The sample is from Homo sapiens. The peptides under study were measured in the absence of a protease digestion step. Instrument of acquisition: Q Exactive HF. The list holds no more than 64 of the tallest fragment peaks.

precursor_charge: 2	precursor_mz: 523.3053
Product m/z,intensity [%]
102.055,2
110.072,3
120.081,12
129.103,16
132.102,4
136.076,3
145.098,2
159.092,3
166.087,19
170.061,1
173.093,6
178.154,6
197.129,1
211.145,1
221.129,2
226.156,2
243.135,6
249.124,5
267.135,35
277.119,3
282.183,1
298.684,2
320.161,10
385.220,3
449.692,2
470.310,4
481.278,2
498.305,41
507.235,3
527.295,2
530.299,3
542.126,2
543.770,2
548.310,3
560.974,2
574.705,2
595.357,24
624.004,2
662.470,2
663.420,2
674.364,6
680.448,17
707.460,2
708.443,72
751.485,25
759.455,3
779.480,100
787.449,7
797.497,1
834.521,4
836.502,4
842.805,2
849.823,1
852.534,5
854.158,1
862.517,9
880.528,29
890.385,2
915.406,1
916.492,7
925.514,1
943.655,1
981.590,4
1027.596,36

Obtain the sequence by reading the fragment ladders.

Precursor neutral mass is 1044.596 Da (m/z 523.3053, charge state 2+).

y series | from C-terminus | start H2O + H+ (19.018):
y1 166.087: +147.069 = F
y2 267.135: +101.048 = T
y(n) 548.310: +281.175 = an unassigned stretch
The whole peptide (MH+) lies 497.29 above the last y ion, matching an unassigned stretch

Reading the b ions from the N-terminus, with a proton (1.007) as the start:
b(n) 385.220: +384.213 = an unassigned stretch
b(n) 498.305: +113.085 = L/I
b(n) 595.357: +97.052 = P
b(n) 708.443: +113.086 = L/I
b(n) 779.480: +71.037 = A
b(n) 880.528: +101.048 = T
Mass difference, last b ion to MH+ minus H2O: 147.06 = F

Combined: [384.213]LPLATF. These steps give only the mass of each gap. L = Leu or Ile.

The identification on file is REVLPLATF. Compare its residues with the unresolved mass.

384.213: REV, 384.212 by calculation
Peptide mass: 1044.597 Da (calculated).

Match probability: 0.99
Fragment assignments: 779.480 -> b7, 708.443 -> b6, 498.305 -> b4, 267.135 -> y2, 880.528 -> b8, 751.485 -> a7, 595.357 -> b5, 166.087 -> y1, 680.448 -> a6, 120.081 -> imm. F, 320.161 -> y3-H2O, 862.517 -> b8-H2O, 173.093 -> AT internal, 852.534 -> a8, 249.124 -> y2-H2O, 470.310 -> a4, 530.299 -> y5-H2O, 385.220 -> b3, 548.310 -> y5, 102.055 -> imm. E, 145.098 -> AT-CO internal, 481.278 -> b4-NH3, 282.183 -> PLA internal, 211.145 -> LP internal